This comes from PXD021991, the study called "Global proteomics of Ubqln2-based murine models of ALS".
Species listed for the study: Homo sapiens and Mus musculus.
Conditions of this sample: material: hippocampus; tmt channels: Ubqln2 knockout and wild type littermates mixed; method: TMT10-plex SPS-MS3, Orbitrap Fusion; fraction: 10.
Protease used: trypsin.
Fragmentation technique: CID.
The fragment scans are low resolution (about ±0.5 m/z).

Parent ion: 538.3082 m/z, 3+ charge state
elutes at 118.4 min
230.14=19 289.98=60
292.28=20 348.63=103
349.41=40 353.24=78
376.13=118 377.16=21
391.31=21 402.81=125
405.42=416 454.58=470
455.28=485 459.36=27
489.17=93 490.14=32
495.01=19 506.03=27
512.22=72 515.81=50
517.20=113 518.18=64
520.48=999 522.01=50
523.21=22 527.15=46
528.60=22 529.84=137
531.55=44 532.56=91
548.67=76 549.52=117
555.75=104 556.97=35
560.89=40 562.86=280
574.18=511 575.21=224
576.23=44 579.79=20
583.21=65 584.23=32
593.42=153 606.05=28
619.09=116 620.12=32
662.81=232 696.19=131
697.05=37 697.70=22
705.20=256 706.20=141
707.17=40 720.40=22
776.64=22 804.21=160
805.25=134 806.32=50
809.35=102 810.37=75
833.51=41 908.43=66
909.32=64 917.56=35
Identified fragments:
* 289.98 = y2
* 348.63 = b4++
* 353.24 = y6++
* 402.81 = y7++
* 405.42 = b5++
* 454.58 = b6++
* 459.36 = y8++
* 515.81 = y9++
* 517.20 = y4
* 520.48 = b7++
* 532.56 = parent-H2O+++
* 574.18 = y5
* 575.21 = y5 M+1
* 579.79 = y10++
* 583.21 = b3
* 584.23 = b3 M+1
* 662.81 = b10++
* 696.19 = b4
* 697.05 = b4 M+1
* 705.20 = y6
* 706.20 = y6 M+1
* 804.21 = y7
* 809.35 = b5
* 908.43 = b6
Leading candidate: [+229.1629]-QPQLIVMGNLDR (0.99)
Chemical formula: C67[13C]4H122N19[15N]O20S
Monoisotopic mass: 1611.8970 Da
Error: +3.6 ppm
Matched intensity: 61%
Bond coverage: 8 of 11
Observed mass: 1611.903 Da
Residues whose order the peaks leave open: Q1-P2, N9-L10, D11-R12